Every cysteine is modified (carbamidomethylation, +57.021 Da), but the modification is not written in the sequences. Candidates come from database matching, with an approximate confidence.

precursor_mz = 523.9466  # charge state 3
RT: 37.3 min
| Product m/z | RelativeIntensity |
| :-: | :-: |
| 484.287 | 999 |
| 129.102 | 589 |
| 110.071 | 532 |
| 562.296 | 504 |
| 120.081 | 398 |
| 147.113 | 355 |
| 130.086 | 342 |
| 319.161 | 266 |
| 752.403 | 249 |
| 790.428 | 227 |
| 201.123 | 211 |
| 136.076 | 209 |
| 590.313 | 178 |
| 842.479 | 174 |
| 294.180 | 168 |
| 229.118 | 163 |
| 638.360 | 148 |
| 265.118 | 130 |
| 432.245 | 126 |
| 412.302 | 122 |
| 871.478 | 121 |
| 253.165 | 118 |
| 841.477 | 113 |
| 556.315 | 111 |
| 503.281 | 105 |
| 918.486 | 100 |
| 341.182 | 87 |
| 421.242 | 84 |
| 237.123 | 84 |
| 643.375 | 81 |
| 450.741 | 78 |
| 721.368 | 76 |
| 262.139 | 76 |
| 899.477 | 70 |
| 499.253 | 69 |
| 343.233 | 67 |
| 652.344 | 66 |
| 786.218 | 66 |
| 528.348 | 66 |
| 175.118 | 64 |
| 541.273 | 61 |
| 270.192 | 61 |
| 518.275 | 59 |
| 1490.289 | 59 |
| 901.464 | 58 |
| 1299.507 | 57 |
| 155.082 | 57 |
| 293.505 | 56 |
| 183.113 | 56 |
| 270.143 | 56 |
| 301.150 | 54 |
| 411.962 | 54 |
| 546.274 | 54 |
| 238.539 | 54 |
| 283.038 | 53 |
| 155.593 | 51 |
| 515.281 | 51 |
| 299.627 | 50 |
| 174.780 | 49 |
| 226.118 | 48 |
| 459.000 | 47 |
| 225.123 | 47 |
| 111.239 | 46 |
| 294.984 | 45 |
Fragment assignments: 129.102 is y1-H2O; 110.071 is imm. H; 147.113 is y1; 130.086 is y1-NH3; 319.161 is y3; 790.428 is y8; 590.313 is y6; 432.245 is y4; 503.281 is y5; 918.486 is y9; 450.741 is y9-H2O^2; 721.368 is y14^2; 262.139 is y2; 652.344 is b6; 901.464 is y9-NH3; 183.113 is b2-NH3; 301.150 is y3-H2O; 515.281 is b5
Best match: KADSLHQSLSALGDK
Estimated probability: 0.99
Mods: none; Monoisotopic mass: 1568.8158 Da; Explained intensity: 37%; Protein: Alanine--tRNA ligase (AARS, A0A671VHR4); Protein positions: 774-788; Precursor neutral mass: 1568.818 Da

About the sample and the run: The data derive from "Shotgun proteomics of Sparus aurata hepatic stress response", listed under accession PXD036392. Biological source: Sparus aurata. Experimental condition: material: liver; trial: overcrowding; time: 54 days. Proteolysis: trypsin. MS used: Q Exactive.